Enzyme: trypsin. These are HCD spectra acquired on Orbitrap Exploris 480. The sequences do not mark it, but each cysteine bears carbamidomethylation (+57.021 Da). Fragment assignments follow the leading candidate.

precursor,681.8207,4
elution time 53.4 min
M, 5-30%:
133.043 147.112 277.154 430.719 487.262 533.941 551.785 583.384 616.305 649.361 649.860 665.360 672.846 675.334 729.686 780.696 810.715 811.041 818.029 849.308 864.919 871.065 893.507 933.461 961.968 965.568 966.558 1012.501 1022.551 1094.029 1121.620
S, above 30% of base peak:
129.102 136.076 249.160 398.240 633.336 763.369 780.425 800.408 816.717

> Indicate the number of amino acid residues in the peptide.
It contains 24 residues.

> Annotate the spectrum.
m/z 430.719: y8²⁺
m/z 487.262: y9²⁺ +L
m/z 551.785: y10²⁺ +E
m/z 616.305: y11²⁺ +E
m/z 672.846: y12²⁺ +I
m/z 800.408: y15²⁺ +PGT
m/z 533.941: y15³⁺
m/z 933.461: y17²⁺ +HE
m/z 961.968: y18²⁺ +G
m/z 1012.501: y19²⁺ +T
m/z 675.334: y19³⁺
m/z 1094.029: y20²⁺ +Y
m/z 729.686: y20³⁺
m/z 816.717: y22³⁺ +CT
m/z 871.065: y23³⁺ +Y
m/z 277.154: b2 +LY
m/z 249.160: a2
m/z 133.043: immonium C(cam)
m/z 136.076: immonium Y

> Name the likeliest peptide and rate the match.
LYCTYTGHEPGTIEELPSSGSNRR
Match confidence: 0.99

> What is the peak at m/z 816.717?
The ion at m/z 816.717 is y22³⁺, corresponding to the last 22 residues (CTYTGHEPGTIEELPSSGSNRR), charge 3+.

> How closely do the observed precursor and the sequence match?
The deviation from the calculated m/z of 681.8225 is -2.7 ppm.